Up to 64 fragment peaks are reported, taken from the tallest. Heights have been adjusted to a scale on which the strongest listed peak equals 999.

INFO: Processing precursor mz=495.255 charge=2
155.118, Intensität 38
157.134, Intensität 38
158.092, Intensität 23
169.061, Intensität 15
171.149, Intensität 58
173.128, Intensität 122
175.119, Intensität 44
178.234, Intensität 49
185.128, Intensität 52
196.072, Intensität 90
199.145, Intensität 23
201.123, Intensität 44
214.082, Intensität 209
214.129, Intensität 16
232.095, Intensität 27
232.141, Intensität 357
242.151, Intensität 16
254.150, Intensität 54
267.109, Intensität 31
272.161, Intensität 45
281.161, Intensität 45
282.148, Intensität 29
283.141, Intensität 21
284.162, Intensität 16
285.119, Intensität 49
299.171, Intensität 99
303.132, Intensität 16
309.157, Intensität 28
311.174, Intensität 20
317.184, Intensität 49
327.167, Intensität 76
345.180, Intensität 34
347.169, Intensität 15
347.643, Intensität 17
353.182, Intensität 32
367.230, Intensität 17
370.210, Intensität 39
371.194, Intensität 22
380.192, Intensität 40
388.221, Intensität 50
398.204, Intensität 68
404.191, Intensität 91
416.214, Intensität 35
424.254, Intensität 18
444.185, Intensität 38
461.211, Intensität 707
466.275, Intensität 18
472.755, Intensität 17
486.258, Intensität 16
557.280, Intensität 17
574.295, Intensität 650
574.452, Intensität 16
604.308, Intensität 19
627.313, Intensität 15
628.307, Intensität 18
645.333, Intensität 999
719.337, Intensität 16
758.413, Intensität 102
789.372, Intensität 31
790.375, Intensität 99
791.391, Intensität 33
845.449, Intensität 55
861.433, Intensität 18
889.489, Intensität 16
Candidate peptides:
* GSSIALGGDGR, 99%
Mods: none
Calculated monoisotopic mass: 988.4938 Da
Intensity explained: 80%
Bonds covered: 9 of 10
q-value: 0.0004
Marked peaks: 157.134 internal IA-CO, 158.092 y1-NH3, 173.128 internal SI-CO, 175.119 y1, 185.128 internal IA, 201.123 internal SI, 214.082 b3-H2O, 214.129 y2-H2O, 232.095 b3, 232.141 y2, 242.151 internal ALG, 254.150 internal SIA-H2O, 272.161 internal SIA, 299.171 internal ALGG, 317.184 a4, 327.167 b4-H2O, 345.180 b4, 347.169 y3, 388.221 a5, 398.204 b5-H2O, 404.191 y4, 416.214 b5, 444.185 y5-NH3, 461.211 y5, 574.295 y6, 628.307 y7-NH3, 645.333 y7, 758.413 y8, 845.449 y9

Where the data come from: The specimen is from Pyropia haitanensis. Experimental condition: material: thalli; treatment: desiccation to 5% relative water content. Protease: trypsin. Spectra were acquired by HCD fragmentation; the instrument was Orbitrap Fusion Lumos.